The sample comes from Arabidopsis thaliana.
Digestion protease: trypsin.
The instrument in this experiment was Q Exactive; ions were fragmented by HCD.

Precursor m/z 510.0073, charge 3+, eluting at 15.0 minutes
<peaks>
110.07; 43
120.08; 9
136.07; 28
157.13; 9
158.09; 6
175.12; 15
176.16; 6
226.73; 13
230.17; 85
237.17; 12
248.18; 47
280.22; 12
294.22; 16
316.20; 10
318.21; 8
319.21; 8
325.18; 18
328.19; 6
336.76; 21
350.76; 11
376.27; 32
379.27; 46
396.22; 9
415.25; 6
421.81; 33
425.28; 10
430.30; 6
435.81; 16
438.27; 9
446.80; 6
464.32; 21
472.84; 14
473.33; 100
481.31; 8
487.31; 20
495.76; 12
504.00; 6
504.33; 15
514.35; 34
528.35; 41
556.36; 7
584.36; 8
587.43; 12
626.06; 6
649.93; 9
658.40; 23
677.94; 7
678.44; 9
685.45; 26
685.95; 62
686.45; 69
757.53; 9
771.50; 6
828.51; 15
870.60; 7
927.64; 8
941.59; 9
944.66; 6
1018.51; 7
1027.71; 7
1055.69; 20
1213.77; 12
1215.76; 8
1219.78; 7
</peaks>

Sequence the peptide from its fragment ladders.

Taking the precursor at m/z 510.0073 with its charge of 3+, we get a neutral mass of 1527.000 Da.

y ladder, read from the C-terminal end, beginning with water plus a proton (19.018):
y1 376.27: +357.25 = K(+229.16)
y2 473.33: +97.06 = P
y4 658.40: +185.07 = a gap that could be A + N, or G + Q
y5 771.50: +113.10 = L/I
y6 828.51: +57.01 = G
y7 941.59: +113.08 = L/I
From the last y ion to the intact peptide (MH+): 586.42 = K(+229.16) with the terminal +229.16

b ions read from the N-terminal end; the starting point is a proton (1.007):
b1 587.43: +586.42 = K(+229.16) with the terminal +229.16
b3 757.53: +170.10 = a gap that could be A + V, or G + L/I
b4 870.60: +113.07 = L/I
b5 927.64: +57.04 = G
b6 1055.69: +128.05 = Q
Gap from the last b ion to MH+ - H2O: 454.31 = a gap that could be K(+229.16) + P

The peptide [TMT6plex]-K[TMT6plex]IGIGQPK[TMT6plex] is the match, with a theoretical mass of 1527.012 Da. The masses do not tell L from I, so that choice is not read from the ladders.

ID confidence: near certain, 99%
Ions assigned:
473.33 y2
230.17 cleaved tag
379.27 b3^2+
528.35 b6^2+
376.27 y1
658.40 y4
464.32 b5^2+
1055.69 b6
294.22 b1^2+
435.81 b4^2+
828.51 y6
504.33 p-NH3^3+
237.17 y2^2+
587.43 b1
350.76 b2^2+
396.22 int. IGQP
941.59 y7
757.53 b3
927.64 b5
584.36 y3-NH3
870.60 b4
1027.71 a6
504.00 p-H2O^3+
771.50 y5